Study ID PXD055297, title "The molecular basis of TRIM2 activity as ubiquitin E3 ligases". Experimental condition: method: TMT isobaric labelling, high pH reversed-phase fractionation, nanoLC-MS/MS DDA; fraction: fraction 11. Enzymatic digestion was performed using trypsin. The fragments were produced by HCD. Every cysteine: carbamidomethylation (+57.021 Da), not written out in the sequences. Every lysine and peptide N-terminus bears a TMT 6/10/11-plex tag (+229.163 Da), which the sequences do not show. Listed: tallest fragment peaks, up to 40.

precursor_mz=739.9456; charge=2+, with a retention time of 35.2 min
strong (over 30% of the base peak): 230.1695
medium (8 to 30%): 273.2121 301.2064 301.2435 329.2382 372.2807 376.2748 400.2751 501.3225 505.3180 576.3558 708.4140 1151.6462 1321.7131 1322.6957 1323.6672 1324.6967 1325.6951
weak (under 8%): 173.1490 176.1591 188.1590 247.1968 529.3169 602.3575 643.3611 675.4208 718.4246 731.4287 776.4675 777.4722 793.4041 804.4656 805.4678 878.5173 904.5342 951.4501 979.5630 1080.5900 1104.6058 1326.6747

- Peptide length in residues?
  The peptide is 10 residues long.

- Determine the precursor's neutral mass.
  1477.877 Da; that is (m/z − 1.00728) times 2.

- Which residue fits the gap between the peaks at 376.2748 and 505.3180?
  The peaks are 129.0432 apart, matching glutamate (E) with residue mass 129.0426.

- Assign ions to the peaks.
  230.1695 = cleaved tag | 376.2748 = y1+ | 329.2382 = b1+ | 400.2751 = b2+ | 301.2435 = a1+ | 576.3558 = y3+ | 501.3225 = b3+ | 372.2807 = a2+ | 505.3180 = y2+ | 675.4208 = y4+ | 731.4287 = parent-NH3++ | 804.4656 = b6+ | 776.4675 = y5+

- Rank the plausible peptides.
  VATTTTVAEK - near certain

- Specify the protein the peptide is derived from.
  Methyl-CpG-binding protein 2 (Mecp2, Q9Z2D6, Mus musculus), residues 438 to 447.